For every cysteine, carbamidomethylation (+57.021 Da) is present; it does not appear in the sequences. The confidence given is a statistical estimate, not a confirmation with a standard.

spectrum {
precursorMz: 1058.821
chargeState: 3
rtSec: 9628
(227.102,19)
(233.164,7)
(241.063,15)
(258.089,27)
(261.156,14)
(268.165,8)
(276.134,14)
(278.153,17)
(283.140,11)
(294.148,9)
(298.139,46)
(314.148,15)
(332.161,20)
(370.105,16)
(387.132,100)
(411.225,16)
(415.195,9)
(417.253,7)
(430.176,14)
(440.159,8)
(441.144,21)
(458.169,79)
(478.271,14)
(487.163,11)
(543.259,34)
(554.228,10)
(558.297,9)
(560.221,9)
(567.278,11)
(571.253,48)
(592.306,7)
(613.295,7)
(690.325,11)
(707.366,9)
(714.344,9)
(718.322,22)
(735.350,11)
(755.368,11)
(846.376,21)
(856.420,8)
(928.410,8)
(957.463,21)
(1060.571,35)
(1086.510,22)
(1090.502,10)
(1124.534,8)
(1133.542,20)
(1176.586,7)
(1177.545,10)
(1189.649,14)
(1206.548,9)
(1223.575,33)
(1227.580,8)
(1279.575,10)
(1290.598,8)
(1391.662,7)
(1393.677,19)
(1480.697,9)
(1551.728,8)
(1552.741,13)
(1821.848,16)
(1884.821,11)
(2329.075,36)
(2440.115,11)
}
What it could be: {"CPEALFQPSFLGM(+15.99)EASGIHETTYNSIMK": "very high, 99%"}
Formula: C139H212N34O45S3 | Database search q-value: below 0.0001 | Neutral mass: 3173.441 Da
Peak assignments: internal PE (227.10), b(2) (258.09), internal FQ (276.13), y(2) (278.15), internal PEA (298.14), internal PSF-H2O (314.15), internal PSF (332.16), b(3) (387.13), internal PEAL (411.23), a(4) (430.18), b(4)-H2O (440.16), b(4) (458.17), y(4) (478.27), a(5) (543.26), b(5) (571.25), y(5) (592.31), a(6) (690.33), b(6) (718.32), y(6) (755.37), b(7) (846.38), y(7) (856.42), y(8) (957.46), y(9) (1086.51), b(10) (1177.55), y(10)-NH3 (1206.55), y(10) (1223.58), b(11) (1290.60), y(12) (1393.68), y(13) (1480.70), y(14) (1551.73), y(14) isotope (1552.74), y(17) (1884.82), y(21) (2329.08), y(22)-NH3 (2440.12)

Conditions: Species of origin: Schistosoma mansoni. Sample conditions: material: male head; time: adult, 45 days after mouse infection; sex: male. Proteolysis: trypsin.